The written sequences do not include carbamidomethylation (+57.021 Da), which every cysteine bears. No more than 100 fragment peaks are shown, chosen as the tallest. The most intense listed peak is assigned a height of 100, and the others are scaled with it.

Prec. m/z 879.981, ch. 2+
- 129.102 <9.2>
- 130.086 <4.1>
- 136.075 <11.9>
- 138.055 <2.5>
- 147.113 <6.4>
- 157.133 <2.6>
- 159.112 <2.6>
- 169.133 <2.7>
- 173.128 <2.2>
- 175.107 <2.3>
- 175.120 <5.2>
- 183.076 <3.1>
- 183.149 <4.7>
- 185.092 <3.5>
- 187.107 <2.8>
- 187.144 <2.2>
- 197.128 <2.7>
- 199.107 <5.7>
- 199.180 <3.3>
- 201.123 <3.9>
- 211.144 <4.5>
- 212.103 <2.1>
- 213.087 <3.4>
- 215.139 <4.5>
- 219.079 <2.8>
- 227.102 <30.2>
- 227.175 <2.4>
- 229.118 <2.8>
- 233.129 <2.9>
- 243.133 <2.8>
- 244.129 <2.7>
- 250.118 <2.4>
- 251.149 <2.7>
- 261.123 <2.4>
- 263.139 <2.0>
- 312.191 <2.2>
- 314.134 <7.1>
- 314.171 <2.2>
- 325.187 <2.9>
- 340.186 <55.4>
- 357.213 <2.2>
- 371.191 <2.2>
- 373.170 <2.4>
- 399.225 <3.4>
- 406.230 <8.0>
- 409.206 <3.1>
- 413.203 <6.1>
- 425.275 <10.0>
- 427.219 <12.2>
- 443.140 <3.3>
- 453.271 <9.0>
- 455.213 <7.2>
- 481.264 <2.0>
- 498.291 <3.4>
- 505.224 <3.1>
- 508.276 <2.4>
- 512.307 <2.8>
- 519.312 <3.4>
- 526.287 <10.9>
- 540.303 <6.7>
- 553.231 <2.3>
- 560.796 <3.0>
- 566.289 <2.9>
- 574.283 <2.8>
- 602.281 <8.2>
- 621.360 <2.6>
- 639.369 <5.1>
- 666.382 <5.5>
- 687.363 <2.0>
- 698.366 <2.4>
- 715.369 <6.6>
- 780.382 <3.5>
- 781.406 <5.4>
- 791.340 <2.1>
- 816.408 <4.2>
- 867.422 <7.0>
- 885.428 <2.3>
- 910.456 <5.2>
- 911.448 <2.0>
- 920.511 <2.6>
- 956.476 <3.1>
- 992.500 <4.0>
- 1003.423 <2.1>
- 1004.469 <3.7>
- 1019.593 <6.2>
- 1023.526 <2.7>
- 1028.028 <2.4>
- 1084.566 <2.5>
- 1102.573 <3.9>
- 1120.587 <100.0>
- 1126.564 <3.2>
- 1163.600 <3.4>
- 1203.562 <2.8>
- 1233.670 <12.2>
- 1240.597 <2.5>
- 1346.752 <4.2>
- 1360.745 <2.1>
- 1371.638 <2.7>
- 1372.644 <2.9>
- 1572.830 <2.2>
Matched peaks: 129.10 y1-H2O, 130.09 y1-NH3, 147.11 y1, 159.11 a2, 187.11 b2, 201.12 y2-NH3, 314.13 internal SPE, 340.19 internal PEL, 406.23 y4, 413.20 b4, 427.22 internal SPEL, 453.27 internal PELI, 455.21 internal PIED, 498.29 a5, 508.28 b5-H2O, 519.31 y5, 526.29 b5, 560.80 y10 2+, 602.28 internal PIEDF, 621.36 b6-H2O, 639.37 b6, 666.38 y6, 715.37 internal PIEDFI, 781.41 y7, 910.46 y8, 1023.53 y9, 1102.57 y10-H2O, 1120.59 y10, 1233.67 y11, 1346.75 y12
Candidate: VSPELIPIEDFITSAK [very high, 99%]
Molecular formula: C81H131N17O26
Theoretical neutral mass: 1757.9451 Da
Matched intensity: 56%
Cleavages seen: 11 of 15
Organism: Danio rerio
Order not shown by the fragments: V1-S2, P3-E4, T13-A15

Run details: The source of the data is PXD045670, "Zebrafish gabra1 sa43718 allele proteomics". This one is from Danio rerio. Sample conditions: material: whole brain homogenate. Enzyme: trypsin. MS used: Q Exactive.